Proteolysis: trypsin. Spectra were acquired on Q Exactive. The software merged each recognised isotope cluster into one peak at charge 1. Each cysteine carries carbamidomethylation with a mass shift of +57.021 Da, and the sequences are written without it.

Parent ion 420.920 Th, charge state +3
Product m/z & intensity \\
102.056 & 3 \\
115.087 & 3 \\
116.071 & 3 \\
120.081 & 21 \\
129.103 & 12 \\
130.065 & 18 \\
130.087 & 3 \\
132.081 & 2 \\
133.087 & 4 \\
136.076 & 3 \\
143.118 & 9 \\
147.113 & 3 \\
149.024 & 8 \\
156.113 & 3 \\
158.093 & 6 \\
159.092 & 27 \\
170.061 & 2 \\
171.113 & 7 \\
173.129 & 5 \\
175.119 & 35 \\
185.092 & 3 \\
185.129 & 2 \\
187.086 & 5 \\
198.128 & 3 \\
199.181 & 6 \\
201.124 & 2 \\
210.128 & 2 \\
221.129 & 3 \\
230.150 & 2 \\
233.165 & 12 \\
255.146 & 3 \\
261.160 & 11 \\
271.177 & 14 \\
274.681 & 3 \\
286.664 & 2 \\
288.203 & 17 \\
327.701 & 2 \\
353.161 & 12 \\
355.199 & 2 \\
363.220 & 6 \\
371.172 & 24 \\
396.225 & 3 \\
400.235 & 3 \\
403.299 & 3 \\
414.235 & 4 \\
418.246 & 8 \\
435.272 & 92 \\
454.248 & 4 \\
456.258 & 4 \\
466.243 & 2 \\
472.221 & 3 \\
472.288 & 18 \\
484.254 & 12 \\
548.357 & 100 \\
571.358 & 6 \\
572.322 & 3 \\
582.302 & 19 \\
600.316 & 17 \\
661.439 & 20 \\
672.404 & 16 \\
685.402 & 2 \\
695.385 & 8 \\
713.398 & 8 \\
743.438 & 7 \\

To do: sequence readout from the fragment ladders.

With m/z 420.920 and charge 3+, the precursor has a neutral mass of 1259.738 Da.

y series | from C-terminus | start H2O + H+ (19.018):
y1 175.119: +156.101 = R
y2 288.203: +113.084 = L/I
y3 435.272: +147.069 = F
y4 548.357: +113.085 = L/I
y5 661.439: +113.082 = L/I
End of the y ladder to MH+: 599.31 = an unread stretch

Stepping through the b ions from the N-terminus, beginning from a proton (1.007):
b2 230.150: +229.143 = perhaps K + T (order unknown)
b4 414.235: +184.085 = perhaps P + S (order unknown)
b5 600.316: +186.081 = W
b6 713.398: +113.082 = L/I

Reading, N- to C-terminus: {229.143}{184.085}WLLFLR (unresolved stretches are given as masses). I and L are not distinguished.

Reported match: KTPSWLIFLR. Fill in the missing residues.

The gap of 229.143 is KT, calculated 229.143.
The gap of 184.085 is PS, calculated 184.085.
The peptide's calculated mass is 1259.739 Da.

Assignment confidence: 99%
Matched peaks: 120.081 = Imm-F; 158.093 = y1-NH3; 159.092 = Imm-W; 175.119 = y1; 185.092 = int. PS; 230.150 = b2; 233.165 = int. IF-CO; 261.160 = int. IF; 271.177 = y2-NH3; 274.681 = y4 2+; 288.203 = y2; 353.161 = int. PSW-H2O; 371.172 = int. PSW; 396.225 = b4-H2O; 414.235 = b4; 418.246 = y3-NH3; 435.272 = y3; 472.221 = int. TPSW; 484.254 = int. PSWL; 548.357 = y4; 572.322 = a5; 582.302 = b5-H2O; 600.316 = b5; 661.439 = y5; 685.402 = a6; 695.385 = b6-H2O; 713.398 = b6